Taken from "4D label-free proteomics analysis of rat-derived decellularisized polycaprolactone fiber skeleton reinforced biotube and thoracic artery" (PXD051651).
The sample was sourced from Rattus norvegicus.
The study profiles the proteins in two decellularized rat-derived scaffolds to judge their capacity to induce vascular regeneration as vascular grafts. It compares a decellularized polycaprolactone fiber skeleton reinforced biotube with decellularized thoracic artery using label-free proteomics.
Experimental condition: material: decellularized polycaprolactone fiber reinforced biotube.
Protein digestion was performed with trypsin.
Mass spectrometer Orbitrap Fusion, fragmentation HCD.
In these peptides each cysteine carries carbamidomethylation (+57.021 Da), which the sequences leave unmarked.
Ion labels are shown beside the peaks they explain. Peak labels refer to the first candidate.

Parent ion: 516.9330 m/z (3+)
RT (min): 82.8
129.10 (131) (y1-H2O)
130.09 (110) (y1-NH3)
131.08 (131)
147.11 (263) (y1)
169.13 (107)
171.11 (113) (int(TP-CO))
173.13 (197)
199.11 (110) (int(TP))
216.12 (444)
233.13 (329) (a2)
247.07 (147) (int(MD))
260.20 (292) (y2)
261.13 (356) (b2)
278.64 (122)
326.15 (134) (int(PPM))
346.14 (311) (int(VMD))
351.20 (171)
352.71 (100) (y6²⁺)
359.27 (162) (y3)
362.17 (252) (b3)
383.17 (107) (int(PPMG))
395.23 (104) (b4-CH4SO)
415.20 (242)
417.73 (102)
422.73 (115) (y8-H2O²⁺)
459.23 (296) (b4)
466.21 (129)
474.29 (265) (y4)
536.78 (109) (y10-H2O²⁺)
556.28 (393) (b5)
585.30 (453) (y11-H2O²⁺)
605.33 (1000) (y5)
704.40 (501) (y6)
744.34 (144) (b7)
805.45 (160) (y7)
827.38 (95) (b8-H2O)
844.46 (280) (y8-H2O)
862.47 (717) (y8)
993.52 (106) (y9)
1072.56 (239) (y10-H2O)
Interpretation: M[Oxidation]LTPPMGTVMDVLK
How sure: 0.99
Formula: C67H117N15O20S3 | Matched intensity: 83% | Backbone bonds with an ion: 12 of 13 | Protein match: Transforming growth factor-beta-induced protein ig-h3 (Tgfbi, D4A8G5) | Protein positions: 497-510 | Organism: Rattus norvegicus | Residues the ladder does not order: M1-L2